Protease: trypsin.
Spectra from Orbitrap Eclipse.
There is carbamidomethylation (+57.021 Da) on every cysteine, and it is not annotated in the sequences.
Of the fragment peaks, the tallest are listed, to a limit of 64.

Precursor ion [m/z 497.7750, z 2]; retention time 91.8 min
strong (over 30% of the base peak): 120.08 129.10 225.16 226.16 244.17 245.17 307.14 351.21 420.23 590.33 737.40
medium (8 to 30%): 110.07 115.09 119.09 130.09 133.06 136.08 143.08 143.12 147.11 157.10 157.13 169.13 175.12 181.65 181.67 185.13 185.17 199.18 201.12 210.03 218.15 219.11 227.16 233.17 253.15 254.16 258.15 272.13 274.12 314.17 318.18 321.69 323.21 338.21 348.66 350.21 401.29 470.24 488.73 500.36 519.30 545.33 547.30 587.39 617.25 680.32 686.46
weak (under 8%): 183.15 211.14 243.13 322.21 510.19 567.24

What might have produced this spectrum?
SGLFAVLCK
Certainty: high
Other contenders: none

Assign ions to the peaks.
147.11 y(1) | 307.14 y(2) | 420.23 y(3) | 519.30 y(4) | 590.33 y(5) | 737.40 y(6) | 258.15 b(3) | 129.10 y(1)-H2O | 130.09 y(1)-NH3 | 318.18 int. GLF | 120.08 immonium F

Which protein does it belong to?
Probable acyl-CoA dehydrogenase FadE3 (fadE3, P96397), residues 166 to 174.

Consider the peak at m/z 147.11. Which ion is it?
The identity of the m/z 147.11 peak is y(1): the last residue (K), charge 1+.